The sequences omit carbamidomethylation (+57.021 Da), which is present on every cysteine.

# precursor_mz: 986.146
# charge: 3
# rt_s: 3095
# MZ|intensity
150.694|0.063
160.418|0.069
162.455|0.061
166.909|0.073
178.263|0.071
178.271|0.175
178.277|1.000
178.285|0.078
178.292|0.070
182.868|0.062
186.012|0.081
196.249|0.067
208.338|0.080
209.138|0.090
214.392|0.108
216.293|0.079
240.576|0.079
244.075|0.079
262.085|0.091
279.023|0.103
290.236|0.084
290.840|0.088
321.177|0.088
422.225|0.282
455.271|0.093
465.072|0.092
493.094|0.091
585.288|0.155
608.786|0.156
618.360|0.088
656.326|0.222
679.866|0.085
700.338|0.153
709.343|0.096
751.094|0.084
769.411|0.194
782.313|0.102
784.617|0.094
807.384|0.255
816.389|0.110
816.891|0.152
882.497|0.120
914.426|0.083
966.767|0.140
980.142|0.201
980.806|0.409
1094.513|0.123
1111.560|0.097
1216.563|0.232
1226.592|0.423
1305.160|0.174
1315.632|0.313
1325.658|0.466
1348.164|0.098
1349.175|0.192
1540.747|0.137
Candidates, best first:
  CTSGPSIREEVVTNTVDDNLLAYTSSK (confidence 0.99)
Elemental formula: C123H202N34O48S
Monoisotopic mass: 2955.4131 Da
Backbone bonds with an ion: 13 of 26
Residues the ladder does not order: C1-T2, S3-V11, N14-T15, D18-N19, S25-K27
Ions assigned: y(3) = 321.177 | y(4) = 422.225 | y(5) = 585.288 | y(6) = 656.326 | y(7) = 769.411 | y(8) = 882.497 | y(10) = 1111.560 | y(11) = 1226.592 | y(12) = 1325.658 | y(14) = 1540.747 | y(25)++ = 1348.164 | b(2) = 262.085 | b(11) = 1216.563 | b(11)++ = 608.786 | b(12) = 1315.632 | b(15)++ = 816.389 | b(20)++ = 1094.513 | b(2)-H2O = 244.075 | b(15)-H2O++ = 807.384 | b(17)-H2O++ = 914.426 | p-H2O+++ = 980.142 | b(15)++ M+1 = 816.891

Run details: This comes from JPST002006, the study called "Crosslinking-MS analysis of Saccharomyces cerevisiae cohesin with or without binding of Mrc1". The sample was sourced from Saccharomyces cerevisiae. Sample conditions: material: purified proteins (cohesin, Tof1-Csm3, Chl1); treatment: with Mrc1; extract: size exclusion chromatography crosslink enrichment; fraction: SEC fraction 7. The protein sample was treated with trypsin for digestion. The measurements were made on Orbitrap Fusion Lumos.